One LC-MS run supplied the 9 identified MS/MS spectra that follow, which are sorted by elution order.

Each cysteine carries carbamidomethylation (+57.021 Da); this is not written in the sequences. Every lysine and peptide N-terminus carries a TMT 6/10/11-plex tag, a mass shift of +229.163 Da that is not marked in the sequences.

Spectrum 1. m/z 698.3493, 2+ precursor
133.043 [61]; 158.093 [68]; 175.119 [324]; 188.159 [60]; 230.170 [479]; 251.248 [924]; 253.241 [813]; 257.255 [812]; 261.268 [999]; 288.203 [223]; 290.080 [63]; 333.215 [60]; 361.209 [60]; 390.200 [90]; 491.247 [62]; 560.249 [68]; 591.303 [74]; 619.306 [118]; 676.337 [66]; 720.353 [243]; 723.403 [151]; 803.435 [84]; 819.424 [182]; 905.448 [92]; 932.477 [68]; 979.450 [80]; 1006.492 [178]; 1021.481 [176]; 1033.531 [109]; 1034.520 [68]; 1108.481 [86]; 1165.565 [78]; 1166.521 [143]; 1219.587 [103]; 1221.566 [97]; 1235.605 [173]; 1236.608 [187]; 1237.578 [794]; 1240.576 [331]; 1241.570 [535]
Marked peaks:
175.119 → y1 +R
288.203 → y2 +I
676.337 → y5 +VCE
905.448 → y7 +QT
1006.492 → y8 +T
390.200 → b1 +C
491.247 → b2 +T
619.306 → b3 +Q
720.353 → b4 +T
819.424 → b5 +V
979.450 → b6 +C
1108.481 → b7 +E
1221.566 → b8 +I
158.093 → y1-NH3
560.249 → y4-NH3
591.303 → a3
133.043 → imm. C(cam)
230.170 → cleaved tag
Hits:
1) CTQTVCEIR, probability 99%

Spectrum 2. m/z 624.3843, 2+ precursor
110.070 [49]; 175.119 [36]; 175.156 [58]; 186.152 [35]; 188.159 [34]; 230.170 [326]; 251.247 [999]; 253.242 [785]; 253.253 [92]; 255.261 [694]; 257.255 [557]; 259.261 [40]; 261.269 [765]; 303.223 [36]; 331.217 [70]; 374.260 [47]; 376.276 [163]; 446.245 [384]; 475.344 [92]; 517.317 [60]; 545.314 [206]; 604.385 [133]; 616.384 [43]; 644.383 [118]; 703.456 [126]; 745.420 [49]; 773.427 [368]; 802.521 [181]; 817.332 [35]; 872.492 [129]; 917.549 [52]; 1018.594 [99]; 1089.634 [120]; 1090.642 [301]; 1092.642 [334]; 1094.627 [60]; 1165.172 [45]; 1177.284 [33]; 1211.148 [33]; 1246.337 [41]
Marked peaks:
376.276 → y1 +K
475.344 → y2 +V
604.385 → y3 +E
703.456 → y4 +V
802.521 → y5 +V
917.549 → y6 +D
331.217 → b1 +T
446.245 → b2 +D
545.314 → b3 +V
644.383 → b4 +V
773.427 → b5 +E
872.492 → b6 +V
303.223 → a1
517.317 → a3
616.384 → a4
230.170 → cleaved tag
Hits:
1) TDVVEVK, probability 99%

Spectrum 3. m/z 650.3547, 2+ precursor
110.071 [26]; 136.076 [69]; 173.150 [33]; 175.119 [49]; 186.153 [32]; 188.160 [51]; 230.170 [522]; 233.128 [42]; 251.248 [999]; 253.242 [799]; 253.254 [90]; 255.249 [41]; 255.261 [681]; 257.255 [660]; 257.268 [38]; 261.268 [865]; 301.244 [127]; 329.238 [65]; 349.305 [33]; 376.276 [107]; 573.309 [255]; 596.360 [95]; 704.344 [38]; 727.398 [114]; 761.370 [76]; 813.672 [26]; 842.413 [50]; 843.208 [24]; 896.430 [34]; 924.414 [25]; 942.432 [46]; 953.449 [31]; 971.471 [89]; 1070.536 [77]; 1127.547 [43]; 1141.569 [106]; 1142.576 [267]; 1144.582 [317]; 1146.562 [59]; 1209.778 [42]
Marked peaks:
376.276 → y1 +K
596.360 → y3 +GY
727.398 → y4 +M
971.471 → y6 +ED
329.238 → b1 +V
573.309 → b3 +ED
704.344 → b4 +M
761.370 → b5 +G
301.244 → a1
136.076 → imm. Y
230.170 → cleaved tag
Hits:
1) VEDMGYK, probability 99%

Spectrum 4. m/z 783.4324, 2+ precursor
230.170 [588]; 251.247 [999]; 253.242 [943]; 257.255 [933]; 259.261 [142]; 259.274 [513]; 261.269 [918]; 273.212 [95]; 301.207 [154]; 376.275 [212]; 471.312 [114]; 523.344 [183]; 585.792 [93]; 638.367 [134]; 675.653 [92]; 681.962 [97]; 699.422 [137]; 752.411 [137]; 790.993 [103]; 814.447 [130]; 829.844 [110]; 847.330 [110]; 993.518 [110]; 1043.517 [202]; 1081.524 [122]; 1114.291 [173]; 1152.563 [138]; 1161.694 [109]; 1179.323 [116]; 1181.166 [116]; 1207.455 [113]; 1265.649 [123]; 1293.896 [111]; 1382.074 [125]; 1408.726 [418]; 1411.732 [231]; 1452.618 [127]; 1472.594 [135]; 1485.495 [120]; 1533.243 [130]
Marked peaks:
376.275 → y1 +K
523.344 → y2 +F
638.367 → y3 +D
752.411 → y4 +N
1152.563 → y8
1265.649 → y9 +L
301.207 → b1 +A
471.312 → b3 +LG
699.422 → b5 +LD
814.447 → b6 +D
1043.517 → b8 +ND
273.212 → a1
230.170 → cleaved tag
Hits:
1) ALGLDDNDFK, probability 99%

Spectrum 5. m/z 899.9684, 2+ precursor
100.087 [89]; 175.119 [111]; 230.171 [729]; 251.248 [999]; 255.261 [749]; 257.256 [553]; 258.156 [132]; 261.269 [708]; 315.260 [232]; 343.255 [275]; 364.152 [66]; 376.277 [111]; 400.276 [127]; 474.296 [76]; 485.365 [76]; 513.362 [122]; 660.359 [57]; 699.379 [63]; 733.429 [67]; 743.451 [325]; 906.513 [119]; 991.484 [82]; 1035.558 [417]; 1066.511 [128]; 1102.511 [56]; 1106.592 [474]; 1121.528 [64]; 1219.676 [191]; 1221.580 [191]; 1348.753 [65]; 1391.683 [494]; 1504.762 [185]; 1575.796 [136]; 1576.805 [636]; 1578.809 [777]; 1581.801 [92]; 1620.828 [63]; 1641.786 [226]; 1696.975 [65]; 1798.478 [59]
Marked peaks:
175.119 → y1 +R
343.255 → b1 +L
400.276 → b2 +G
513.362 → b3 +L
743.451 → b5 +TE
906.513 → b6 +Y
1035.558 → b7 +E
1106.592 → b8 +A
1219.676 → b9 +I
258.156 → y2-CH4SO
699.379 → y6-CH4SO
991.484 → y8-CH4SO
1221.580 → y10-CH4SO
1391.683 → y12-CH4SO
315.260 → a1
485.365 → a3
364.152 → internal-YEA
230.171 → cleaved tag
Hits:
1) LGLTEYEAIQEM[+15.9949]R isolated at M+1, probability 90%

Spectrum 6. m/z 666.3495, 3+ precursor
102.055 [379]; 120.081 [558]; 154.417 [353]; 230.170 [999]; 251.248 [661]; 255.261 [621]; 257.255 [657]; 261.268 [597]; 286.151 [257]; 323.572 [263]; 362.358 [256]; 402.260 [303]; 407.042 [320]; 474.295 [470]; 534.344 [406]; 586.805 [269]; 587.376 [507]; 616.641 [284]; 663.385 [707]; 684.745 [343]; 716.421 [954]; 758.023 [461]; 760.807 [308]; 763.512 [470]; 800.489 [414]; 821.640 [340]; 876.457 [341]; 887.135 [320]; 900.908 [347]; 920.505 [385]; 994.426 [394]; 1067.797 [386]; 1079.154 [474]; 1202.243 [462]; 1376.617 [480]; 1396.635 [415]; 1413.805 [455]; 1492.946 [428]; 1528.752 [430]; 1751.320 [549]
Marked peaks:
534.344 → y3 +SAK
663.385 → y4 +E
474.295 → b2 +ML
587.376 → b3 +I
716.421 → b4 +E
876.457 → b5 +C
102.055 → imm. E
230.170 → cleaved tag
Hits:
1) MLIECESEIESAK, probability 99%

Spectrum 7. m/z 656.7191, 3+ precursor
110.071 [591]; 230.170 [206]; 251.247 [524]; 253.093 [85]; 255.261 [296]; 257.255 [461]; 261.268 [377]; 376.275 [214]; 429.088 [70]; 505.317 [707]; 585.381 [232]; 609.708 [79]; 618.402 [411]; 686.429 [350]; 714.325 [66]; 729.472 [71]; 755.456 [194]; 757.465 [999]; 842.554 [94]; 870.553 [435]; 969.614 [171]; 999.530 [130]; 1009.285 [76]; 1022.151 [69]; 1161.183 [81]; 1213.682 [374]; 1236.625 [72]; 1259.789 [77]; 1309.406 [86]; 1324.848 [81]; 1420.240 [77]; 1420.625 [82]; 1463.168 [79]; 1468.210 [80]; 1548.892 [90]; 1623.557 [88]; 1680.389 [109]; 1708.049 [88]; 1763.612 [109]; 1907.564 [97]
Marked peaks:
376.275 → y1 +K
505.317 → y2 +E
618.402 → y3 +I
755.456 → y4 +H
999.530 → y6 +ED
585.381 → b3 +LLE
686.429 → b4 +T
757.465 → b5 +A
870.553 → b6 +I
969.614 → b7 +V
1213.682 → b9 +ED
729.472 → a5
842.554 → a6
253.093 → internal-DH
110.071 → imm. H
230.170 → cleaved tag
Hits:
1) LLETAIVEDHIEK, probability 99%

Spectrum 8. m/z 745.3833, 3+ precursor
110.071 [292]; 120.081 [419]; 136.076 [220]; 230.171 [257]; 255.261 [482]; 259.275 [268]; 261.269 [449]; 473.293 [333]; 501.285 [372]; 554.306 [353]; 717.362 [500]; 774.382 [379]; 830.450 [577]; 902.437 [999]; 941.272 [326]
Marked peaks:
554.306 → y4
830.450 → y6 +LY
501.285 → b3 +DGV
717.362 → b5 +SE
774.382 → b6 +G
902.437 → b7 +Q
473.293 → a3
110.071 → imm. H
120.081 → imm. F
136.076 → imm. Y
230.171 → cleaved tag
Hits:
1) DGVSEGQFQQVLYHELR, probability 90%

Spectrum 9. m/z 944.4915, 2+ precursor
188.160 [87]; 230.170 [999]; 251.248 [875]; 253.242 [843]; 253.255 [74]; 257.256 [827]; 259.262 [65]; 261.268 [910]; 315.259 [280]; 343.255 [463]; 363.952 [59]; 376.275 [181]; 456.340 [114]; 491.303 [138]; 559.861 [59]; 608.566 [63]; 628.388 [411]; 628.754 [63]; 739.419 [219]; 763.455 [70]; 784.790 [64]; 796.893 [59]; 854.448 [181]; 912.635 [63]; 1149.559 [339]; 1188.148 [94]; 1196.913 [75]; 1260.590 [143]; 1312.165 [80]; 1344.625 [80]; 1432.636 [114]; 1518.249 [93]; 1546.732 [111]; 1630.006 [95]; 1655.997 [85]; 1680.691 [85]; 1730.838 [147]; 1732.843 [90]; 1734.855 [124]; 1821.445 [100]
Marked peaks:
376.275 → y1 +K
491.303 → y2 +D
739.419 → y4 +TF
854.448 → y5 +D
1260.590 → y8 +YNE
1432.636 → y10 +GD
343.255 → b1 +L
456.340 → b2 +I
628.388 → b4 +GD
1149.559 → b8
315.259 → a1
230.170 → cleaved tag
Hits:
1) LIGDYNEDTFDK, probability 99%

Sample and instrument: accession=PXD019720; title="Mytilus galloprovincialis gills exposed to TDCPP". The specimen is from Mytilus galloprovincialis. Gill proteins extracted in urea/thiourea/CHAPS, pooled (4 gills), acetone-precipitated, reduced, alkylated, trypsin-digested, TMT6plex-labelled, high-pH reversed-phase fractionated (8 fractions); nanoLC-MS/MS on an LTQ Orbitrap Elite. Proteins were proteolysed with trypsin. MS used: LTQ Orbitrap Elite.